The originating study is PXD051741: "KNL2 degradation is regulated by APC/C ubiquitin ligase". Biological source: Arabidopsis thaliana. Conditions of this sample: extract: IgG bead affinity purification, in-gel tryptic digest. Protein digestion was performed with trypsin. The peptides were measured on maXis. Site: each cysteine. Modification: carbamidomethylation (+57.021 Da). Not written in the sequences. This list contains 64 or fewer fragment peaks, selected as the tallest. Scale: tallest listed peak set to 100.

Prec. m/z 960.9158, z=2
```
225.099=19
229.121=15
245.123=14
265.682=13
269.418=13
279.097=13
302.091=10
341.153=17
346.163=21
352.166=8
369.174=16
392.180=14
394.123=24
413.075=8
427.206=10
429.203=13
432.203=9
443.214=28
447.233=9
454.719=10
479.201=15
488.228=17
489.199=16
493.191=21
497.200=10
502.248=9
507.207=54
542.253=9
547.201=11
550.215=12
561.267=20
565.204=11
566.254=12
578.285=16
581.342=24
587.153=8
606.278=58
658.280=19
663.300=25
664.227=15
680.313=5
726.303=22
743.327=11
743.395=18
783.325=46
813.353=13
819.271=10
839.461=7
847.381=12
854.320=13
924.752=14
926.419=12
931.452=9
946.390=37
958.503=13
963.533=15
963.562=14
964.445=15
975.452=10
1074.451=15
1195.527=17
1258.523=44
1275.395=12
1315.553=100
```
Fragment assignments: 229.121 = b2; 279.097 = internal DY; 369.174 = internal DVGP; 392.180 = b3; 394.123 = internal DYD; 489.199 = b4-H2O; 493.191 = internal DYDV; 507.207 = b4; 578.285 = a5; 606.278 = b5; 658.280 = y12++; 663.300 = b6; 726.303 = y6; 783.325 = y7; 847.381 = b8; 946.390 = y8; 975.452 = b9; 1074.451 = y9; 1195.527 = b11; 1258.523 = y11; 1315.553 = y12
Proposed peptide: LDYDVGPSQYGESYGDR
Est. probability: 99%
Lower-ranked matches: none found
Chemical formula: C83H117N21O32 | Calculated monoisotopic mass: 1919.8174 Da | Precursor error: -0.2 ppm | Share of listed intensity explained: 52% | Bonds covered: 9 of 16 | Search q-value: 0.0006 | Precursor neutral mass: 1919.817 Da